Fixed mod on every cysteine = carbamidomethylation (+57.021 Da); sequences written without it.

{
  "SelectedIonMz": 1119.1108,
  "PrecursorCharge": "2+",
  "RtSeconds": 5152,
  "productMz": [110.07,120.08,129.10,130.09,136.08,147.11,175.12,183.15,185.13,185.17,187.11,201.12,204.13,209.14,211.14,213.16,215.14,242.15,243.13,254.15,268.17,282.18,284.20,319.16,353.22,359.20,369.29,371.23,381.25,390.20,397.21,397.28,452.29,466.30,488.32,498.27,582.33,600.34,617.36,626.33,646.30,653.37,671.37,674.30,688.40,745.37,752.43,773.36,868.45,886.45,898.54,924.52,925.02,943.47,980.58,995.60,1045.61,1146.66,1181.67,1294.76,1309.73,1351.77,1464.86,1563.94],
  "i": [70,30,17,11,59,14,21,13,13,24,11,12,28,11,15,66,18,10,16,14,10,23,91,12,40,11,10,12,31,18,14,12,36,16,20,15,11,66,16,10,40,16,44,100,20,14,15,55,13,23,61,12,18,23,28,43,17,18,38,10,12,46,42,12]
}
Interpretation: [Gln->pyro-Glu]-QVYYHVLGLGEPLALK[GG]SPR (99%)
Modified residues: cyclisation to pyroglutamate on the N-terminus and a diglycine remnant of ubiquitin on K16
Elemental formula: C104H161N27O28
Calculated mass: 2236.2004 Da
Matched intensity: 48%
Cleavages seen: 9 of 18
Source protein: Nurim (NRM, Q8IXM6)
Observed mass: 2236.207 Da
Residues whose order the peaks leave open: Q1-H5, G10-E11, L13-K16, S17-P18
Peak annotations:
- imm(H), 110.07
- imm(Y), 136.08
- y1, 175.12
- int. PLA, 282.18
- int. LGL, 284.20
- y3, 359.20
- int. LGEP, 397.21
- y10-H2O 2+, 582.33
- a5, 646.30
- b5, 674.30
- a6, 745.37
- b6, 773.36
- b7, 886.45
- y7, 898.54
- b8, 943.47
- y8, 995.60
- y10, 1181.67
- y11, 1294.76
- y12, 1351.77
- y13, 1464.86
- y14, 1563.94

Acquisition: The sample material stems from Homo sapiens. Sample details: strain: U2OS; material: cells; treatment: MG132 (proteasome inhibitor); dose: 10 µM; time: 4 h; medium: DMEM with 10% fetal bovine serum; extract: diGly (K-ε-GG) antibody enrichment; fraction: pool P2. Cleaved with trypsin. Fragmentation was carried out by HCD, with Q Exactive as the instrument.